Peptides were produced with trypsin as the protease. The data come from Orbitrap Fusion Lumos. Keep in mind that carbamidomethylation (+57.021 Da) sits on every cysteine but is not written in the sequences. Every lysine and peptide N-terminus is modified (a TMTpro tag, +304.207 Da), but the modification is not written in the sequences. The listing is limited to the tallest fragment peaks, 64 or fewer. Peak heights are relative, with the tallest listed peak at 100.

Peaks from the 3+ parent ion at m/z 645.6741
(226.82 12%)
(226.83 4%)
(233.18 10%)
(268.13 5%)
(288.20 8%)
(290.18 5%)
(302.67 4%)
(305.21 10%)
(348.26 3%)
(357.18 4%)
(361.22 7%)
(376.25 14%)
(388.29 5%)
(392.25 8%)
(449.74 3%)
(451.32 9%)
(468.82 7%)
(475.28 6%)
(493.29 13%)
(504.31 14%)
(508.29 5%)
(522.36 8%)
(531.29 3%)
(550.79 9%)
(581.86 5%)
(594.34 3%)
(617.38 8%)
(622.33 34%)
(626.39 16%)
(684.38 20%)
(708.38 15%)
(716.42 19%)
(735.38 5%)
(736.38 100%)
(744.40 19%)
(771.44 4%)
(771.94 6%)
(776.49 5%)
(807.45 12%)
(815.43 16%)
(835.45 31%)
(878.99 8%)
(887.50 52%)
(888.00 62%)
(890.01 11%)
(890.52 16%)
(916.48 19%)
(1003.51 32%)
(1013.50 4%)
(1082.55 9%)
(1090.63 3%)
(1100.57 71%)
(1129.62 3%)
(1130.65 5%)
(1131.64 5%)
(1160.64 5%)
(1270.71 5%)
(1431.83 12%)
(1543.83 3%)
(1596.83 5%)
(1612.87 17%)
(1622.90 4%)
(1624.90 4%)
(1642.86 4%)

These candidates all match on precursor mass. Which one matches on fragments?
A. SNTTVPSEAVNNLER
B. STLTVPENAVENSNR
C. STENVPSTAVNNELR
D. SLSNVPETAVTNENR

Candidate C.

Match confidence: 99%
Fragment ions:
y2	288.20
whole tag	305.21
NEL internal	357.18
b1	392.25
y8-H2O^2	449.74
b2-H2O	475.28
b2	493.29
y4	531.29
y10^2	550.79
a3	594.34
b3	622.33
a4	708.38
b4	736.38
y6	744.40
a5	807.45
y7	815.43
b5	835.45
y8	916.48
y9	1003.51
y10-H2O	1082.55
y10	1100.57